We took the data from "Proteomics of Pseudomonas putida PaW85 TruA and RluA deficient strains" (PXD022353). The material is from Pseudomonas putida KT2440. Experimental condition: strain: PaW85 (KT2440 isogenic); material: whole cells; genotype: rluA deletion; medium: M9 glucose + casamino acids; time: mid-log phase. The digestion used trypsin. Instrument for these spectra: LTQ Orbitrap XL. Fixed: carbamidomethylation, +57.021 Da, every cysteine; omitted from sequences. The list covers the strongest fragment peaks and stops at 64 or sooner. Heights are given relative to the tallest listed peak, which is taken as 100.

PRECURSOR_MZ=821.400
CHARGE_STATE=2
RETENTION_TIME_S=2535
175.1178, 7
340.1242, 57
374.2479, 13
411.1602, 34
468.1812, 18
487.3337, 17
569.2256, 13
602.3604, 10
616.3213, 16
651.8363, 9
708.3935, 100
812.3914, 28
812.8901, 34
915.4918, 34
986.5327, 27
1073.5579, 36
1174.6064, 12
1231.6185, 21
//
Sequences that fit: {"(-17.03)-QNNAGTSAGQQDIARK": "99%"}
Molecular formula: C65H108N24O26 | Theoretical neutral mass: 1640.7867 Da | Share of listed intensity explained: 78% | Bond coverage: 9 of 15 | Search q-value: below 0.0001 | From protein: Mannose/glucose ABC transporter, glucose-binding periplasmic protein (gtsA, Q88P38) | Residues: 313-328 | Organism: Pseudomonas putida
Peak assignments: 374.2479 is y3, 487.3337 is y4, 602.3604 is y5, 915.4918 is y8, 986.5327 is y9, 1073.5579 is y10, 1174.6064 is y11, 1231.6185 is y12, 616.3213 is y12(2+), 651.8363 is y13(2+), 340.1242 is b3, 411.1602 is b4, 468.1812 is b5, 569.2256 is b6, 812.3914 is precursor-18(2+), 812.8901 is precursor-17(2+)